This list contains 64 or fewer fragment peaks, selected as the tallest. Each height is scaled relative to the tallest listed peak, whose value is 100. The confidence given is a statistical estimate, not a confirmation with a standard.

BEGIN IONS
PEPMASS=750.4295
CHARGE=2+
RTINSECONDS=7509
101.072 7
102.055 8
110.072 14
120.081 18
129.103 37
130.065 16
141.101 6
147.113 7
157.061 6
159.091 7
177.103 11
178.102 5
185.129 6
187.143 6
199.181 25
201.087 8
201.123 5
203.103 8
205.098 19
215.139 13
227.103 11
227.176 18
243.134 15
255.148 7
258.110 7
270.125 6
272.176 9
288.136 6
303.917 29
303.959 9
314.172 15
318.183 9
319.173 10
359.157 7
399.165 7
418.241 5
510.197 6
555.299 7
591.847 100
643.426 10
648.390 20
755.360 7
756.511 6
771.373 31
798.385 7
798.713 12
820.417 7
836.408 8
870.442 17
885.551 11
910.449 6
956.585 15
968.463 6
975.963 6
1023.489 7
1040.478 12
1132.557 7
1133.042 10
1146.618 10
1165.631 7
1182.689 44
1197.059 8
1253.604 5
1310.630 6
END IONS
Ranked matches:
1) GFLPEAELLNLRK (0.99)
PTMs: none; Molecular formula: C69H114N18O19; Monoisotopic mass: 1498.8508 Da; Error: -4.2 ppm; Organism: Mus musculus; Specificity: one end was not made by the enzyme; Order taken from the database: G1-F2, P4-E5, L9-R12
Ions assigned: 102.06 is imm E; 120.08 is imm F; 129.10 is y1-H2O; 147.11 is y1; 177.10 is a2; 205.10 is b2; 314.17 is internal-AEL; 318.18 is b3; 591.85 is y10^2+; 643.43 is y5; 648.39 is y11^2+; 756.51 is y6; 885.55 is y7; 956.59 is y8; 1182.69 is y10

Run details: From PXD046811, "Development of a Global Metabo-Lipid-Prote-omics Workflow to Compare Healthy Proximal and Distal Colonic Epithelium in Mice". Sample species: Mus musculus. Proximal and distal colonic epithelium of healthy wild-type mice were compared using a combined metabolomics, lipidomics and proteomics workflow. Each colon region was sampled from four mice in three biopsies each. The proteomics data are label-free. Digestion enzyme: trypsin. The instrument was Q Exactive HF-X, and the fragmentation method was HCD.